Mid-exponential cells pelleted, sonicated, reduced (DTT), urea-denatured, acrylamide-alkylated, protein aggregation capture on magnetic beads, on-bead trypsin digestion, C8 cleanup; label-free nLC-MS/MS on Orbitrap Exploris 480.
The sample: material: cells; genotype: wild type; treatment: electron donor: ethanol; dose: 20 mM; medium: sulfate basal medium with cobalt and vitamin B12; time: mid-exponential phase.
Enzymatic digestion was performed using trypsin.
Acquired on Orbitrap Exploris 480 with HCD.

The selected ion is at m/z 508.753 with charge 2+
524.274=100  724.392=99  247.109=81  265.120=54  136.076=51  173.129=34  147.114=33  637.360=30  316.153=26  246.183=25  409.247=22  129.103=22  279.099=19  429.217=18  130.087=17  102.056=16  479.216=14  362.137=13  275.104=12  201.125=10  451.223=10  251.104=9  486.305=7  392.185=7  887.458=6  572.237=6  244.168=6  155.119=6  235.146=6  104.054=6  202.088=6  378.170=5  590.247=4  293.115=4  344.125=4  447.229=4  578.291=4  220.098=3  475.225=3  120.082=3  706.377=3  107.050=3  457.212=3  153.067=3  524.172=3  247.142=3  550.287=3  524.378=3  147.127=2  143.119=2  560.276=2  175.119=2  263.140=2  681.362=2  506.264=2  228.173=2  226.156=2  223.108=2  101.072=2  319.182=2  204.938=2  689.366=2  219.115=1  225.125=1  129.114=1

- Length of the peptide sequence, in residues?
  Number of residues: 8.

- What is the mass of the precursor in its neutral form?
  Mass (neutral) 1015.491 Da, computed as (m/z − 1.00728) × 2.

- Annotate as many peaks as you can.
  147.114 y1 | 246.183 y2 | 409.247 y3 | 524.274 y4 | 637.360 y5 | 319.182 y5 2+ | 724.392 y6 | 887.458 y7 | 293.115 b2 | 129.103 y1-H2O | 130.087 y1-NH3 | 228.173 y2-H2O | 506.264 y4-H2O | 706.377 y6-H2O | 275.104 b2-H2O | 362.137 b3-H2O | 475.225 b4-H2O | 590.247 b5-H2O | 102.056 a1 | 265.120 a2 | 173.129 internal-SI-CO | 201.125 internal-SI | 223.108 internal-YS-CO | 235.146 internal-YV-CO | 251.104 internal-YS | 263.140 internal-YV | 279.099 internal-DY | 316.153 internal-SID | 378.170 internal-DYV | 392.185 internal-IDY | 479.216 internal-YSID | 136.076 immonium Y

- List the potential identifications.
  EYSIDYVK (99%)

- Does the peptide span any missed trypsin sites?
  No missed sites.

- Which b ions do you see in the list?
  b2.

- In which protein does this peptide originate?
  NYN domain-containing protein (C3Y92_04275, A0A4P6HN03, Solidesulfovibrio carbinolicus), residues 24 to 31.